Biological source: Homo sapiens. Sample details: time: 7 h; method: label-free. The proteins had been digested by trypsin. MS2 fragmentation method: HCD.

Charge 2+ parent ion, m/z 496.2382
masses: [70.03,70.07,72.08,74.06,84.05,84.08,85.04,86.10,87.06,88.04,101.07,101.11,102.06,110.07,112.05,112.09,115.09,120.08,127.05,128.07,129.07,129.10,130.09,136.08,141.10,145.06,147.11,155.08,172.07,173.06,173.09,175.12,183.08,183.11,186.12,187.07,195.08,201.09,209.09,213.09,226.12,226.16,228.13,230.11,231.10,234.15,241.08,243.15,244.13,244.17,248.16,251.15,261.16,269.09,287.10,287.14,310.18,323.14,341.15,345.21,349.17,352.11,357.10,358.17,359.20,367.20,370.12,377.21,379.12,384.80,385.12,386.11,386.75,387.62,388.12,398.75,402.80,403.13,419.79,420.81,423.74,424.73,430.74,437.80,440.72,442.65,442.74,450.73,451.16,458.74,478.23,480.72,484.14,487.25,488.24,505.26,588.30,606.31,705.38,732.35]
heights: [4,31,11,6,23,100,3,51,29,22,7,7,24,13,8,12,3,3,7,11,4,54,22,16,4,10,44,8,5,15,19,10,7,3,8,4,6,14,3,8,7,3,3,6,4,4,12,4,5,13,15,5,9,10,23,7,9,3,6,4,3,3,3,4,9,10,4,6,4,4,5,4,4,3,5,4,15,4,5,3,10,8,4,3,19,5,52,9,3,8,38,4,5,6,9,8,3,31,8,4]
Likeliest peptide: DGNVTQETK
Posterior probability: 99%
Theoretical neutral mass: 990.4618 Da; Explained intensity: 45%; Cleavages seen: 7 of 8; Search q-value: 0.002; Source protein: Nipped-B-like protein (NIPBL, Q6KC79)
Marked peaks: 147.11 -> y1 +K; 248.16 -> y2 +T; 377.21 -> y3 +E; 505.26 -> y4 +Q; 606.31 -> y5 +T; 705.38 -> y6 +V; 173.06 -> b2 +DG; 287.10 -> b3 +N; 129.10 -> y1-H2O; 130.09 -> y1-NH3; 359.20 -> y3-H2O; 487.25 -> y4-H2O; 488.24 -> y4-NH3; 244.13 -> y4-H2O++; 588.30 -> y5-H2O; 269.09 -> b3-H2O; 88.04 -> a1; 145.06 -> a2; 72.08 -> imm(V); 74.06 -> imm(T); 84.05 -> imm(E-H2O); 84.08 -> imm(K-NH3); 87.06 -> imm(N); 101.07 -> imm(Q); 101.11 -> imm(K); 102.06 -> imm(E)